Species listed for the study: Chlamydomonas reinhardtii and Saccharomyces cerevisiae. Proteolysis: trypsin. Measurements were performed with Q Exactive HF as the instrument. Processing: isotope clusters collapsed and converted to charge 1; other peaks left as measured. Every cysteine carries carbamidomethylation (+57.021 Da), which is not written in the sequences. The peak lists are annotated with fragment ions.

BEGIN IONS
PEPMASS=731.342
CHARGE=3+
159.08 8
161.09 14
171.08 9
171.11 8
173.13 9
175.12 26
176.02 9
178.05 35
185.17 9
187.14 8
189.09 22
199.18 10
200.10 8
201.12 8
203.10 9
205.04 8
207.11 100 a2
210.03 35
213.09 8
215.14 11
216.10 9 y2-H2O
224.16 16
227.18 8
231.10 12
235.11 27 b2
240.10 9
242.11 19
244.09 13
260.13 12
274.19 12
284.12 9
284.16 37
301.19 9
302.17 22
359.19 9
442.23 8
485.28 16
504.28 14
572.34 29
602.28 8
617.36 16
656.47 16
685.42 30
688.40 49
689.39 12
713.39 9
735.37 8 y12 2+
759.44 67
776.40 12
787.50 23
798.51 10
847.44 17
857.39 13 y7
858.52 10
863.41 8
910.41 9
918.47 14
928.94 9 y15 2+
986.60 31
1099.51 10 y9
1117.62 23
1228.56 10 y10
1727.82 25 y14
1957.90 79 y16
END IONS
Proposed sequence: SFTEEEIKELENSRHEQS
Confidence: 90%
Modified residues: none
Molecular formula: C91H142N26O37
Cleavages seen: 7 of 17
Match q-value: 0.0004
Protein: Alpha-1,3-mannosyltransferase MNN1 (MNN1, P39106)
Position in protein: 745-762
Taxon: Saccharomyces cerevisiae
Stretches of unproven order: S1-F2, I7-K8, L10-E11, N12-S18